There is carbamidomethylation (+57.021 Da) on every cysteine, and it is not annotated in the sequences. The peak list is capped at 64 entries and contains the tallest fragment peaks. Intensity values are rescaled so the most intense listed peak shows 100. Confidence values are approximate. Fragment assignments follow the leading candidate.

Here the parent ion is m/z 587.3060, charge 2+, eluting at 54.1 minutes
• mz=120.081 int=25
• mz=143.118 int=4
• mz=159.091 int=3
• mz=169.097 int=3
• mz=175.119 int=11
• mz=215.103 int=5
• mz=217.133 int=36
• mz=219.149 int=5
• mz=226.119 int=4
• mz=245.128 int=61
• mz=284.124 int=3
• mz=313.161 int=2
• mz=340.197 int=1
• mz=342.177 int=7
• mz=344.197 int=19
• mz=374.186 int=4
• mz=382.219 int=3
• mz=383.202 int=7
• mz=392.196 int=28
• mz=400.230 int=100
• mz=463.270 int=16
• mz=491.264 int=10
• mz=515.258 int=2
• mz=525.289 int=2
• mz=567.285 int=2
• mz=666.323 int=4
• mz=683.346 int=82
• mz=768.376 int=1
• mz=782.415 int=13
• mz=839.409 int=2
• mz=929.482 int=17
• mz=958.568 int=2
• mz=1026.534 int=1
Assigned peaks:
| m/z | ion |
|---|---|
| 175.119 | y1 |
| 400.230 | y3 |
| 515.258 | y4 |
| 683.346 | y6 |
| 342.177 | y6++ |
| 782.415 | y7 |
| 929.482 | y8 |
| 1026.534 | y9 |
| 245.128 | b2 |
| 392.196 | b3 |
| 491.264 | b4 |
| 382.219 | y3-H2O |
| 383.202 | y3-NH3 |
| 666.323 | y6-NH3 |
| 374.186 | b3-H2O |
| 217.133 | a2 |
| 463.270 | a4 |
| 169.097 | internal PA |
| 226.119 | internal PQ |
| 284.124 | internal PAD |
| 344.197 | internal PFV |
| 120.081 | F immonium |
Shortlist: {"FPFVPADPQR": "very high"}
Modifications: none
Formula: C56H80N14O14
Theoretical neutral mass: 1172.5978 Da
Bond coverage: 7 of 9
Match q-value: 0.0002
Protein match: Glutamine-dependent NAD(+) synthetase (nadE, P9WJJ3)
Organism: Mycobacterium tuberculosis

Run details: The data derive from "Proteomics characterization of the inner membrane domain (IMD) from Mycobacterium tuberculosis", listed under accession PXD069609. Sample: Mycobacterium tuberculosis TBR27. Experimental condition: material: inner membrane domain fraction; medium: Middlebrook 7H9 with OADC. Protease for the digest: trypsin. The experiment used Q Exactive as its mass spectrometer.